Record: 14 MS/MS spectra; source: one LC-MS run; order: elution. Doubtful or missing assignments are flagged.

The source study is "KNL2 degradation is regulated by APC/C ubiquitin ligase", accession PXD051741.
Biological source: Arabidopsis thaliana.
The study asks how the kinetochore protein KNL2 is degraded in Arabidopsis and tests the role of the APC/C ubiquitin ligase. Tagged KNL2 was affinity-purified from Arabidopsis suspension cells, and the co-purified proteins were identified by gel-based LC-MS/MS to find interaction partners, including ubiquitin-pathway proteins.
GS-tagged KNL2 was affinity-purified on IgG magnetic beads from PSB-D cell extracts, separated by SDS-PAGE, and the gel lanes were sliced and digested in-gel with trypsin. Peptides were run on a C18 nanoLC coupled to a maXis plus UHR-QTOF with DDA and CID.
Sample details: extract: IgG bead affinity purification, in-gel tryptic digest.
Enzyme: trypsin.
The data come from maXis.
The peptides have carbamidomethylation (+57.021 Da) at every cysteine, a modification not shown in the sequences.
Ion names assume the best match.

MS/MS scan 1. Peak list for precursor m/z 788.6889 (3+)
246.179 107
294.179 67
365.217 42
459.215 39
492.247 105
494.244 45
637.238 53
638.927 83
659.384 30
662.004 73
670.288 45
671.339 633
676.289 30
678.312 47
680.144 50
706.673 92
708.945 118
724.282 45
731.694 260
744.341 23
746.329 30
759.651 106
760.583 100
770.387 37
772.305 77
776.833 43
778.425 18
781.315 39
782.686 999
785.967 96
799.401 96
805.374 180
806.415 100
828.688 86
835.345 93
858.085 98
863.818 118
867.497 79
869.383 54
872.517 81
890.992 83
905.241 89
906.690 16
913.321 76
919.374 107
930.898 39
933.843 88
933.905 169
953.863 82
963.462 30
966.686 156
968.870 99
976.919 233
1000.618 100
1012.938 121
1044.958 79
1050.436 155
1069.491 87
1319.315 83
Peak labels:
m/z 782.686: prec-H2O^3+
m/z 933.905: y(16)^2+
m/z 1012.938: y(18)^2+
m/z 246.179: y(2)
m/z 1069.491: y(19)^2+
m/z 869.383: y(15)^2+
m/z 963.462: y(8)
ID: EPLASEEDGTKDESEEKEDVK
Posterior probability: 0.90
Alternative assignments: -
Error: -2.2 ppm
Share of listed intensity explained: 24%

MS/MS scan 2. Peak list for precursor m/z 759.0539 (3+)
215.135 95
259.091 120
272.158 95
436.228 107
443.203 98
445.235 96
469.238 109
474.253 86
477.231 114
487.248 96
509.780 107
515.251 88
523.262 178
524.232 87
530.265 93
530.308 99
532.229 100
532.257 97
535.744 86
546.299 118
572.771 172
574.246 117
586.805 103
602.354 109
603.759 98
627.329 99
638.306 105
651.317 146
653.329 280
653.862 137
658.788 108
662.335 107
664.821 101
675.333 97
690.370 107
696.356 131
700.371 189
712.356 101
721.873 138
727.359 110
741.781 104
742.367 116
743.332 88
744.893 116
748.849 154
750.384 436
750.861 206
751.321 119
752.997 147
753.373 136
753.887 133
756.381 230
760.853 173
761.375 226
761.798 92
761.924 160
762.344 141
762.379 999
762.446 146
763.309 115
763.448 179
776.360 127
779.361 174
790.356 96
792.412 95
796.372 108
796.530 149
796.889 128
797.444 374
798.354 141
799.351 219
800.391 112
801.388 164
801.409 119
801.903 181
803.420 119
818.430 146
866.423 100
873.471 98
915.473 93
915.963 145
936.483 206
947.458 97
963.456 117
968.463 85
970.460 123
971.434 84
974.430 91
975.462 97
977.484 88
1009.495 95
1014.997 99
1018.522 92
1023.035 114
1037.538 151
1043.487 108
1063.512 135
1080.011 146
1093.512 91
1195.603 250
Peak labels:
m/z 572.771: b(10)^2+
m/z 818.430: y(7)
m/z 753.373: prec-NH3^3+
m/z 801.409: y(7)-NH3
m/z 1023.035: y(18)^2+
m/z 602.354: y(5)
m/z 509.780: y(9)^2+
m/z 915.473: y(16)^2+
m/z 1018.522: y(9)
m/z 474.253: y(4)
ID: TESKPETLEEISLESKPETK
Posterior probability: 0.90
Alternative assignments: -
Error: -3.5 ppm
Share of listed intensity explained: 8%

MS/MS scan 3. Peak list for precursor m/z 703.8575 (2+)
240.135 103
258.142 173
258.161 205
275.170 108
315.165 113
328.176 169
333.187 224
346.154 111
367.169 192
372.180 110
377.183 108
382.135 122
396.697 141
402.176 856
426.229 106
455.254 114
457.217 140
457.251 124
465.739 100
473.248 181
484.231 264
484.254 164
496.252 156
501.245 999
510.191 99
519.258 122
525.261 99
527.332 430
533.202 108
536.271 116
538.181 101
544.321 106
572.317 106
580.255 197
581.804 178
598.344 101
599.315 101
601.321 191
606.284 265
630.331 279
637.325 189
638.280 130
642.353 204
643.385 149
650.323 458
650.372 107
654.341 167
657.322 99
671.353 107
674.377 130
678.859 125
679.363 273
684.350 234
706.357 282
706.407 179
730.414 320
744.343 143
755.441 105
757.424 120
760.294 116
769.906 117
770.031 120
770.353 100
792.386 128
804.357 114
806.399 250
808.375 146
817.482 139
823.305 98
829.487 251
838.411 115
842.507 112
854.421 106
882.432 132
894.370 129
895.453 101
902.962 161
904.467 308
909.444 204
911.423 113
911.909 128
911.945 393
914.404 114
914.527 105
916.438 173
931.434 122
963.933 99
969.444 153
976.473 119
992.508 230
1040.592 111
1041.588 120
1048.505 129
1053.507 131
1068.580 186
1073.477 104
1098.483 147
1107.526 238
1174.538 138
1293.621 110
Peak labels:
m/z 501.245: y(5)-H2O
m/z 606.284: y(6)
m/z 484.231: b(5)-H2O
m/z 806.399: y(8)
m/z 1107.526: y(11)
m/z 684.350: b(7)-H2O
m/z 992.508: y(10)
m/z 333.187: y(3)
m/z 258.161: y(2)-H2O
m/z 601.321: b(6)
m/z 519.258: y(5)
m/z 1293.621: y(13)
ID: LSVDSVTVSADGTR
Posterior probability: 0.99
Alternative assignments: -
Error: -3.2 ppm
Share of listed intensity explained: 19%

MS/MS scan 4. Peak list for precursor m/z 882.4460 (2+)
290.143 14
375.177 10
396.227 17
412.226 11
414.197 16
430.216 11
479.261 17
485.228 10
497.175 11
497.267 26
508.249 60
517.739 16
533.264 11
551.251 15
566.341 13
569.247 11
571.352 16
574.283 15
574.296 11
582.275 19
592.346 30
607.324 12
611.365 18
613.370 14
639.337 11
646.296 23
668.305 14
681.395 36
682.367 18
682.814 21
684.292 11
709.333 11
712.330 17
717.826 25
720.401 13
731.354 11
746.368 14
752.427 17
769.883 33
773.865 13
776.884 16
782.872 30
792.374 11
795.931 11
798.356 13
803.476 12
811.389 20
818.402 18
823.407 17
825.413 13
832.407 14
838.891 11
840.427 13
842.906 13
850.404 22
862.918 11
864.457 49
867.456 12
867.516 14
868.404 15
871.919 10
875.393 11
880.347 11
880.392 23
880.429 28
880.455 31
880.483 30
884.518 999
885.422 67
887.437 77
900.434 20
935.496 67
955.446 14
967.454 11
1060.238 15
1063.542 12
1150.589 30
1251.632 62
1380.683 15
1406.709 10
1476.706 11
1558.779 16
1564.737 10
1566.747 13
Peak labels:
m/z 935.496: y(9)
m/z 1251.632: y(12)
m/z 508.249: y(4)
m/z 864.457: y(8)
m/z 1150.589: y(11)
m/z 900.434: b(9)
m/z 811.389: b(8)-H2O
m/z 1380.683: y(13)
m/z 290.143: y(2)
m/z 746.368: y(14)-NH3^2+
m/z 720.401: y(6)
m/z 607.324: y(5)
m/z 1063.542: y(10)
ID: VVGQETSQAGSLVAFDR
Posterior probability: 0.90
Alternative assignments: -
Error: -4.3 ppm
Share of listed intensity explained: 15%

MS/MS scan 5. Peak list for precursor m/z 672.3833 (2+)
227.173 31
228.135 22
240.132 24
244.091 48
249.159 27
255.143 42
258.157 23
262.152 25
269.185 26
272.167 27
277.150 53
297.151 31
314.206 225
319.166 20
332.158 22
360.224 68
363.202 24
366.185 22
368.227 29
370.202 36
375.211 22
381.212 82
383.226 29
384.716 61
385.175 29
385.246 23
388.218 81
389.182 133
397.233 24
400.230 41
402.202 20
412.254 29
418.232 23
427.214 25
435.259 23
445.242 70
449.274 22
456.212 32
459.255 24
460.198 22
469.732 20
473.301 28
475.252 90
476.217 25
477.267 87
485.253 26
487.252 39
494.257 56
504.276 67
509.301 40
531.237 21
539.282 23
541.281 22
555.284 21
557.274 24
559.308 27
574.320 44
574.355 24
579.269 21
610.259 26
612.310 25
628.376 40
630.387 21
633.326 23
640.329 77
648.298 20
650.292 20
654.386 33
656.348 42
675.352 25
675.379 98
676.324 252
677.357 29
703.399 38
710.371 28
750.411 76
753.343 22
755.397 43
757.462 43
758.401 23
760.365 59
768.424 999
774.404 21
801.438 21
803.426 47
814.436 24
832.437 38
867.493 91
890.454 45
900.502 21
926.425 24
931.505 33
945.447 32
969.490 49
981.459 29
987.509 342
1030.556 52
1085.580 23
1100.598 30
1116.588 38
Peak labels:
m/z 768.424: y(8)
m/z 314.206: b(3)
m/z 867.493: y(9)
m/z 475.252: y(5)
m/z 477.267: b(4)
m/z 381.212: int(PPVS)
m/z 388.218: y(4)
m/z 750.411: y(8)-H2O
m/z 384.716: y(8)^2+
m/z 1030.556: y(10)
m/z 574.320: y(6)
m/z 459.255: b(4)-H2O
m/z 449.274: a(4)
ID: SILYVPPVSPSGK
Posterior probability: 0.99
Alternative assignments: -
Error: +1.8 ppm
Share of listed intensity explained: 36%
Likely co-fragmented peptide: ILANVEETIGVGK [z=2] - b(2) 227.173, y(4) 360.224, b(4) 412.254, y(6) 574.355, y(7) 703.399, y(8) 832.437, y(9) 931.505, y(11) 1116.588

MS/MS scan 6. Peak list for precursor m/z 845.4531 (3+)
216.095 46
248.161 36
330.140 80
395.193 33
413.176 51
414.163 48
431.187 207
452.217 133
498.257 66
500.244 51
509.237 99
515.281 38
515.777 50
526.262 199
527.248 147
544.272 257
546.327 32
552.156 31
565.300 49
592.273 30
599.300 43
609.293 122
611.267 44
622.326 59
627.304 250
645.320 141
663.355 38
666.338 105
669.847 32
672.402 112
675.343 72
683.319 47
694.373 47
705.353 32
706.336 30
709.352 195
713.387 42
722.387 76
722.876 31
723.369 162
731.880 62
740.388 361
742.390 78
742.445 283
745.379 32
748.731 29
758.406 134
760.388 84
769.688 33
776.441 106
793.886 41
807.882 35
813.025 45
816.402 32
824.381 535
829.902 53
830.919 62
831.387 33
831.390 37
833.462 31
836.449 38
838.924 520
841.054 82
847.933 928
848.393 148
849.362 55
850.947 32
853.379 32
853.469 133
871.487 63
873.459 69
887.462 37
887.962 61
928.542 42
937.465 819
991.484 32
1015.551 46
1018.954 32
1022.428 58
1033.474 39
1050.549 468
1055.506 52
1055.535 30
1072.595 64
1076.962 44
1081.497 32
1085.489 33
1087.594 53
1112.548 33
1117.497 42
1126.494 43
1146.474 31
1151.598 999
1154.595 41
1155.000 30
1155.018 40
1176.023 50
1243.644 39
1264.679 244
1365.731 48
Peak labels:
m/z 838.924: b(18)-NH3^2+
m/z 1050.549: b(22)-NH3^2+
m/z 742.445: y(7)
m/z 723.369: b(15)-NH3^2+
m/z 776.441: b(7)
m/z 666.338: b(14)-H2O^2+
m/z 760.388: b(16)^2+
m/z 675.343: b(14)^2+
m/z 1072.595: y(11)
m/z 731.880: b(15)^2+
m/z 887.962: b(19)-H2O^2+
m/z 515.777: b(10)-NH3^2+
m/z 216.095: int(ASG)
m/z 928.542: y(9)
m/z 515.281: b(10)-H2O^2+
m/z 663.355: b(6)
m/z 248.161: y(2)
m/z 546.327: y(5)
m/z 722.876: b(15)-H2O^2+
ID: AVHLNQLPSSASGSLGSSVPVQGLTK
Posterior probability: 0.90
Alternative assignments: -
Error: -4.9 ppm
Share of listed intensity explained: 21%

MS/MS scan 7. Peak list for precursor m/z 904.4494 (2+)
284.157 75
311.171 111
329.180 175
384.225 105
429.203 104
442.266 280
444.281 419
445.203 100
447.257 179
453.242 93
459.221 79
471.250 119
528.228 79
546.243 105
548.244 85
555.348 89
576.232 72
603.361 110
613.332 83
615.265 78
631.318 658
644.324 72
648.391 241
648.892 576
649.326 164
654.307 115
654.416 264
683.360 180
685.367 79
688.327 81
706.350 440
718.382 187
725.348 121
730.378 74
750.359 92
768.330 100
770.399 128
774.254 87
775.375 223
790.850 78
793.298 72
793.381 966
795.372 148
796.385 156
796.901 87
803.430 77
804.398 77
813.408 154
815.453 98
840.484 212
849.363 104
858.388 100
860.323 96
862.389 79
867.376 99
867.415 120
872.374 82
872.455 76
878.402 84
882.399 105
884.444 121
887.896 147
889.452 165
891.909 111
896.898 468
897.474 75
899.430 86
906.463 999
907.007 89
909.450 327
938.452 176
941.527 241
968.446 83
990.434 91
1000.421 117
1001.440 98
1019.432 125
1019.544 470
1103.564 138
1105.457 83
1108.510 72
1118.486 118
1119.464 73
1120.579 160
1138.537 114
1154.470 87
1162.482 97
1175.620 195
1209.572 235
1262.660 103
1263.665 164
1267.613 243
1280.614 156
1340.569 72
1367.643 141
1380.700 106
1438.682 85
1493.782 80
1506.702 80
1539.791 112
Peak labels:
m/z 444.281: y(4)
m/z 654.416: y(6)
m/z 941.527: y(9)
m/z 840.484: y(8)
m/z 1175.620: y(11)
m/z 546.243: b(5)
m/z 849.363: b(8)-H2O
m/z 1262.660: y(12)
m/z 867.376: b(8)
m/z 1154.470: b(11)
m/z 1506.702: y(14)
m/z 528.228: b(5)-H2O
m/z 615.265: b(6)-H2O
m/z 284.157: b(3)-H2O
ID: STIDESSFTGEPLPVTK
Posterior probability: 0.90
Alternative assignments: -
Error: -2.5 ppm
Share of listed intensity explained: 13%

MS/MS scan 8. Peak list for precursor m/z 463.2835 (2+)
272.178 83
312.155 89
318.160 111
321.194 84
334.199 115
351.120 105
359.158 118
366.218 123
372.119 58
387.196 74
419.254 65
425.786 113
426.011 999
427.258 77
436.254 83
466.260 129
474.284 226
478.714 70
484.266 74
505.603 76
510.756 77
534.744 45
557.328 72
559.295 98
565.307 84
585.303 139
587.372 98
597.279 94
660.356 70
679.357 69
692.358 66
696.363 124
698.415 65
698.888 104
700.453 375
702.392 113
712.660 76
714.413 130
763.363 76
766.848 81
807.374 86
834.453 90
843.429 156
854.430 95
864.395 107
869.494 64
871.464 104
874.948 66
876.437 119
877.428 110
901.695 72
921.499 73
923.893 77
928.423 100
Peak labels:
m/z 700.453: y(5)
m/z 474.284: y(3)
m/z 587.372: y(4)
m/z 321.194: b(3)-H2O
ID: QPLIWLR
Posterior probability: 0.90
Alternative assignments: -
Error: -2.2 ppm
Share of listed intensity explained: 13%

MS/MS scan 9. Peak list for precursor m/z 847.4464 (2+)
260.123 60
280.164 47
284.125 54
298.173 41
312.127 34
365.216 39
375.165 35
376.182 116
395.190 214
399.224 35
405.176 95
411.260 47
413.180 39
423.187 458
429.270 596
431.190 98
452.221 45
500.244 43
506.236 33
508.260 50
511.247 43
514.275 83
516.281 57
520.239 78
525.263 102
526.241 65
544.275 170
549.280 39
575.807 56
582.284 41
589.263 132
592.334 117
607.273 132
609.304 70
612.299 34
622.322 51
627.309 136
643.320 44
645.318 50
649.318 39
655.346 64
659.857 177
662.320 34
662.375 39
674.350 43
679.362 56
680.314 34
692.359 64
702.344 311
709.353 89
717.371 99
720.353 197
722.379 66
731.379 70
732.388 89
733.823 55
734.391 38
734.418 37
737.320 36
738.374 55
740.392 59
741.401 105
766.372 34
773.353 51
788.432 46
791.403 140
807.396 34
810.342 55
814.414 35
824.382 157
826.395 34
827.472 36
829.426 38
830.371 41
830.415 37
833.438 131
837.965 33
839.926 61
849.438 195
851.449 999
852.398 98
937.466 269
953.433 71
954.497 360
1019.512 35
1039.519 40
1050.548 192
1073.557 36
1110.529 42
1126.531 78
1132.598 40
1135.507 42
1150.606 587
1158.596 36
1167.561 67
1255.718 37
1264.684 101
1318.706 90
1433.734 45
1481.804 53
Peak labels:
m/z 1150.606: y(12)
m/z 954.497: y(10)
m/z 937.466: y(10)-NH3
m/z 659.857: y(14)^2+
m/z 544.275: b(5)
m/z 376.182: b(3)
m/z 717.371: y(15)^2+
m/z 431.190: int(FDPA)
m/z 1318.706: y(14)
m/z 514.275: y(6)
m/z 722.379: b(7)-H2O
m/z 740.392: b(7)
m/z 516.281: a(5)
m/z 575.807: y(12)^2+
m/z 284.125: int(DPA)
m/z 411.260: int(VPLT)
m/z 1433.734: y(15)
m/z 643.320: y(7)
m/z 1132.598: y(12)-H2O
m/z 365.216: int(PAPV)
ID: IFDPAPVPLTEGGPAGR
Posterior probability: 0.90
Alternative assignments: -
Error: -3.1 ppm
Share of listed intensity explained: 26%

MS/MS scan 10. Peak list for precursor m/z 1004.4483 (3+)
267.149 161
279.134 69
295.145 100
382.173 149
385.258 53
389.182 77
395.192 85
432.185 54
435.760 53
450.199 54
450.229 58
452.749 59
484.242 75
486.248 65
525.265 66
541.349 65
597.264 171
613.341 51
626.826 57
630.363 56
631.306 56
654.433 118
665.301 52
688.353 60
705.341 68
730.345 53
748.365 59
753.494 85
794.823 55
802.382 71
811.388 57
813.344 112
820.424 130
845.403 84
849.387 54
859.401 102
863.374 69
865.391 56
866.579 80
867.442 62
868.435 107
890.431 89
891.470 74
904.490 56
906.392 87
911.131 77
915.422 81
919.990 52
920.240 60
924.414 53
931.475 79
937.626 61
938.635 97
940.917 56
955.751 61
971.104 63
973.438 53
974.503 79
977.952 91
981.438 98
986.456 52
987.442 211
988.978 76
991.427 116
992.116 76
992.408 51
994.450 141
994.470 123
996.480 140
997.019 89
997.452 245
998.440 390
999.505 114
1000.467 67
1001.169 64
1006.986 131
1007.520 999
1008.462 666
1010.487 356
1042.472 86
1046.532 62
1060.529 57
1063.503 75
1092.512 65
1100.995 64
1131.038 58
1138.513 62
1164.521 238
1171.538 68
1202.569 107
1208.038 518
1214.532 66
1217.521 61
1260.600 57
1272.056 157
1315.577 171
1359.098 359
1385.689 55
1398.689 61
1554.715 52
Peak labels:
m/z 1208.038: y(20)^2+
m/z 998.440: prec-H2O^3+
m/z 1359.098: y(23)^2+
m/z 1164.521: y(19)^2+
m/z 1315.577: y(22)^2+
m/z 597.264: b(5)
m/z 267.149: a(2)
m/z 1272.056: y(21)^2+
m/z 382.173: b(3)
m/z 813.344: b(7)
m/z 295.145: b(2)
m/z 890.431: y(7)
m/z 484.242: y(4)-NH3
m/z 811.388: y(13)-NH3^2+
m/z 450.199: int(FSSQ)
ID: FFSSQSENDMISLDEYVENM[Oxidation]KPEQK
Posterior probability: 0.70
Alternative assignments: FFSSQSENDM[Oxidation]ISLDEYVENMKPEQK 0.20
Positional isomers that this scan does not fully resolve.

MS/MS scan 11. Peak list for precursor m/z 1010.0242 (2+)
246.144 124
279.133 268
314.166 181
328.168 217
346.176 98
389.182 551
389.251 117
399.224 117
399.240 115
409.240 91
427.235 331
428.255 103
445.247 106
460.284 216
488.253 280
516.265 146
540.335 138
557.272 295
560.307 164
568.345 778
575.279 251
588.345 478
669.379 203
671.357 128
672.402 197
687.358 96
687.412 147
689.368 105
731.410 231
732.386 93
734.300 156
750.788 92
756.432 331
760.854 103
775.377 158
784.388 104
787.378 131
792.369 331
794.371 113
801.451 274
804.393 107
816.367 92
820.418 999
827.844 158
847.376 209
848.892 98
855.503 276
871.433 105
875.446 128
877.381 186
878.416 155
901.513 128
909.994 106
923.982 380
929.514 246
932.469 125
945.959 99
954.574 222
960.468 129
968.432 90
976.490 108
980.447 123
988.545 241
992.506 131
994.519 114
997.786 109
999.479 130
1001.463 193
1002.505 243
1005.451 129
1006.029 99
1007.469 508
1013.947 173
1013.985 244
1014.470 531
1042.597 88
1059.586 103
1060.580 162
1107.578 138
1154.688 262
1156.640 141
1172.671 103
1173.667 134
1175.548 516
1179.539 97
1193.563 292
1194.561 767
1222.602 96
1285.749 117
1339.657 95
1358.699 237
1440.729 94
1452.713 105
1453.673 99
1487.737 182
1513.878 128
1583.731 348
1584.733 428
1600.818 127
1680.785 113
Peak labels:
m/z 568.345: y(5)
m/z 1175.548: b(12)
m/z 923.982: y(17)^2+
m/z 988.545: y(9)
m/z 731.410: y(6)
m/z 847.376: b(8)
m/z 734.300: b(7)
m/z 1173.667: y(11) isotope
m/z 960.468: b(9)
m/z 875.446: y(16)^2+
m/z 901.513: y(8)
m/z 932.469: a(9)
m/z 1285.749: y(12)
m/z 1059.586: y(10)
m/z 1172.671: y(11)
ID: ATPDGEYLIASGIYPPQVK
Posterior probability: 0.99
Alternative assignments: -
Error: -1.1 ppm
Share of listed intensity explained: 17%

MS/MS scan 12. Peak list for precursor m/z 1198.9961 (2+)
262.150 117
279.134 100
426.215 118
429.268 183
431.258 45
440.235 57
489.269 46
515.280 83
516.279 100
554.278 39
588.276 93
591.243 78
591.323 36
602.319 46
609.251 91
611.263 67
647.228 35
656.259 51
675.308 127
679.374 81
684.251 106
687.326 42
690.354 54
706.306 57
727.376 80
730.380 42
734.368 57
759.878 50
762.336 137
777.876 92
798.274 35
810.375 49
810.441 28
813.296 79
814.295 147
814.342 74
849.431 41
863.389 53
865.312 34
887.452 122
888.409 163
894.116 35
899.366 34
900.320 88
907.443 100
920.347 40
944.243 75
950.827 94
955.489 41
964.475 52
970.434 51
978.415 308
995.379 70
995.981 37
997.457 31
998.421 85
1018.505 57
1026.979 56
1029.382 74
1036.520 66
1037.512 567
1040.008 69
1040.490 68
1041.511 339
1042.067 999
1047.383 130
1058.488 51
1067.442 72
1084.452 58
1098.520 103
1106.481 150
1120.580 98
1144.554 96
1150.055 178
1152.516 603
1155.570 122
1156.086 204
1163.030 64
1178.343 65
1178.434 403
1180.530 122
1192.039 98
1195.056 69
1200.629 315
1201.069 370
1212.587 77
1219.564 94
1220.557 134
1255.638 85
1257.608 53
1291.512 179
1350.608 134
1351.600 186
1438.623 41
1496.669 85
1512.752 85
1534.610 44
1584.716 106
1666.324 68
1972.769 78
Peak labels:
m/z 1178.434: b(9)
m/z 978.415: y(8)
m/z 1351.600: y(11) isotope
m/z 1291.512: b(10)
m/z 1106.481: y(9)
m/z 762.336: y(6)
m/z 1350.608: y(11)
m/z 1220.557: y(10) isotope
m/z 1047.383: b(8)
m/z 675.308: y(5)
m/z 262.150: y(2)
m/z 684.251: b(5)
m/z 1584.716: y(13)
m/z 1219.564: y(10)
m/z 588.276: y(4)
m/z 900.320: b(7)
m/z 813.296: b(6)
m/z 1972.769: b(16)
m/z 1029.382: b(8)-H2O
m/z 863.389: y(7)
m/z 656.259: a(5)
m/z 1534.610: b(12)
ID: YEEDFESFMLQDTSSYYSR
Posterior probability: 0.99
Alternative assignments: -
Error: -0.6 ppm
Share of listed intensity explained: 25%

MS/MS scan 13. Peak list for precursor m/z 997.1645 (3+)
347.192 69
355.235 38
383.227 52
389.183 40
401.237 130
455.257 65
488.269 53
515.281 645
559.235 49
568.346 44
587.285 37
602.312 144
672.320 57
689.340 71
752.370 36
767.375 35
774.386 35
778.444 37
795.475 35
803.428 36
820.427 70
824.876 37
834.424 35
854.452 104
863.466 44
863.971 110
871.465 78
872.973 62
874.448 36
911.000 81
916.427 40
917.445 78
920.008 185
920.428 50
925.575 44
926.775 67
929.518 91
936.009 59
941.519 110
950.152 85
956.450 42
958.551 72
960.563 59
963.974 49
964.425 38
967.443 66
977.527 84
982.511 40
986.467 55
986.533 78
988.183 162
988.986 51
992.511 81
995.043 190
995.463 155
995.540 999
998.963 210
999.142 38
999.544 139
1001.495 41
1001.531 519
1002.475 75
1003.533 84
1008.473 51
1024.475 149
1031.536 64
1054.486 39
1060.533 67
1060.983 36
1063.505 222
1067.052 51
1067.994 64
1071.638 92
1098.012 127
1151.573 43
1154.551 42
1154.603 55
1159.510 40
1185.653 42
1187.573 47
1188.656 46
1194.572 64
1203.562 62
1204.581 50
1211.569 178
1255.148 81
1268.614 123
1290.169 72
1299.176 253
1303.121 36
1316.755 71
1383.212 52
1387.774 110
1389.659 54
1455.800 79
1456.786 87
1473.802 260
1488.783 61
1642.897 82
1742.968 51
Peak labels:
m/z 1211.569: y(22)^2+
m/z 1024.475: y(19)^2+
m/z 1098.012: y(20)^2+
m/z 941.519: y(8)-NH3
m/z 958.551: y(8)
m/z 455.257: b(4)
m/z 568.346: b(5)
m/z 1154.551: y(21)^2+
m/z 916.427: y(17)^2+
m/z 778.444: b(7)-NH3
m/z 795.475: b(7)
ID: VLNQLNLFSEDDVDSAAEALNDMPIKK
Posterior probability: 0.90
Alternative assignments: -
Error: -1.1 ppm
Share of listed intensity explained: 9%

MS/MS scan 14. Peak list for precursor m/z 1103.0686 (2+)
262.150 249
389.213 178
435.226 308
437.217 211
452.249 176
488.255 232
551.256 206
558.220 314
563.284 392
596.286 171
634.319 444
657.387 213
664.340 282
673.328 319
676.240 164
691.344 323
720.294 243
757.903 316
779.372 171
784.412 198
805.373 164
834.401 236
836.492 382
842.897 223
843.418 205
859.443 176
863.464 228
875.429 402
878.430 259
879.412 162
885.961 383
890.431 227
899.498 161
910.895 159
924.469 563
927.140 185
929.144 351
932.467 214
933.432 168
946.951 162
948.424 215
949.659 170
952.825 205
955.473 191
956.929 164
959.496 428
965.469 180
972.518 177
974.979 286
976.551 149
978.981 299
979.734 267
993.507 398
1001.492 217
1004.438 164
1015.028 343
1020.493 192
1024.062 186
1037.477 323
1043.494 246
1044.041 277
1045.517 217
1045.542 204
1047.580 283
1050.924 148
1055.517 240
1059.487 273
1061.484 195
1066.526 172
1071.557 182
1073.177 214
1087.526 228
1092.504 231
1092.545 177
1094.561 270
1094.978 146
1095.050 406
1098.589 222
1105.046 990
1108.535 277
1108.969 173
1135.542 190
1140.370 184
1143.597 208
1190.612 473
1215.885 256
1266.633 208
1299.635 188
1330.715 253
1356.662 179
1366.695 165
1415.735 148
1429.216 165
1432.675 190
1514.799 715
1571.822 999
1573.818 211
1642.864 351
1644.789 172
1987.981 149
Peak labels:
m/z 1571.822: y(15)
m/z 1514.799: y(14)
m/z 634.319: b(6)
m/z 959.496: y(18)^2+
m/z 875.429: b(9)
m/z 563.284: b(5)
m/z 885.961: y(17)^2+
m/z 1642.864: y(16)
m/z 691.344: b(7)
m/z 673.328: b(7)-H2O
m/z 757.903: y(14)^2+
m/z 435.226: b(4)
m/z 1047.580: y(10)
m/z 1094.561: prec-NH3^2+
m/z 1330.715: y(12)
m/z 863.464: y(8)
m/z 1987.981: b(19)
m/z 976.551: y(9)
ID: SSIFQAGPSPWAIENFALAAK
Posterior probability: 0.99
Alternative assignments: -
Error: -1.8 ppm
Share of listed intensity explained: 26%